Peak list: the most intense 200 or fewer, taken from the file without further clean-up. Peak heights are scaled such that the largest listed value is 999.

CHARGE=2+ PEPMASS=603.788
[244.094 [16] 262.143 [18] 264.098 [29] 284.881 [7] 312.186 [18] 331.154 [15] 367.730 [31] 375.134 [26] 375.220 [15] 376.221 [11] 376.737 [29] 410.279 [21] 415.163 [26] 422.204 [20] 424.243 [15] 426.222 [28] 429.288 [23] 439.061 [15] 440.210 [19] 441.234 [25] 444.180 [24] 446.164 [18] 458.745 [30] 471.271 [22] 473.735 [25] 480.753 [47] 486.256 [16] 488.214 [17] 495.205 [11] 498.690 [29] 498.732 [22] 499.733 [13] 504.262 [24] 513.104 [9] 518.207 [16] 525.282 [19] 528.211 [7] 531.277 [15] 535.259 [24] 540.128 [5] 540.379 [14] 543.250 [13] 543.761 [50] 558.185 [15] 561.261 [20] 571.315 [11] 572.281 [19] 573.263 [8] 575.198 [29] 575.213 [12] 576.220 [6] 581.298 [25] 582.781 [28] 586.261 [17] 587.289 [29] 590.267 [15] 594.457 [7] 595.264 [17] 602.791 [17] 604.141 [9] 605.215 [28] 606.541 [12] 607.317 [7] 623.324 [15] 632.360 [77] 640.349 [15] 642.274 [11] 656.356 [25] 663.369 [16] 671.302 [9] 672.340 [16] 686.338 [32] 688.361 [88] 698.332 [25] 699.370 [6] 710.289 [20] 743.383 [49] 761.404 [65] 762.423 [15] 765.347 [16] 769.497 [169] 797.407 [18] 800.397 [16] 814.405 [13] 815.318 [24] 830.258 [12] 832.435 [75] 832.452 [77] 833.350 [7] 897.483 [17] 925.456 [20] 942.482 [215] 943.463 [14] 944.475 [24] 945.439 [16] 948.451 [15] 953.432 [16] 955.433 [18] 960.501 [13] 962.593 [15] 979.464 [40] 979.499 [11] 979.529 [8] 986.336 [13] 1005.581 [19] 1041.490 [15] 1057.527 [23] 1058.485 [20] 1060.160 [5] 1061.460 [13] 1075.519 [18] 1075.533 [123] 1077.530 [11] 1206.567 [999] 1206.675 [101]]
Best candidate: MDQAEKELDK - 0.99
Theoretical neutral mass: 1205.5598 Da | Intensity explained: 49% | Backbone bonds with an ion: 8 of 9 | Taxon: Caulobacter vibrioides | Order taken from the database: D9-K10
Peak identities: 262.143 (y2) | 375.220 (y3) | 504.262 (y4) | 632.360 (y5) | 761.404 (y6) | 832.435 (y7) | 960.501 (y8) | 480.753 (y8 2+) | 1075.533 (y9) | 375.134 (b3) | 446.164 (b4) | 575.213 (b5) | 945.439 (b8) | 486.256 (y4-H2O) | 743.383 (y6-H2O) | 942.482 (y8-H2O) | 943.463 (y8-NH3) | 1057.527 (y9-H2O) | 1058.485 (y9-NH3) | 558.185 (b5-NH3) | 815.318 (b7-NH3) | 595.264 (p-NH3 2+) | 1206.567 (p) | 576.220 (b5 iso1)

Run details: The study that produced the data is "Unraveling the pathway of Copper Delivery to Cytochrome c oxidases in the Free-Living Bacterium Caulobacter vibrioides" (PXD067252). The analysed material came from Caulobacter vibrioides NA1000. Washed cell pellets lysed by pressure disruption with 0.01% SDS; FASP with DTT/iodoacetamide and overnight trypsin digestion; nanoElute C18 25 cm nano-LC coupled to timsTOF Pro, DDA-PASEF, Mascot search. Sample details: strain: NA1000; material: whole cells. Protein cleavage by trypsin. Mass spectrometer: timsTOF Pro.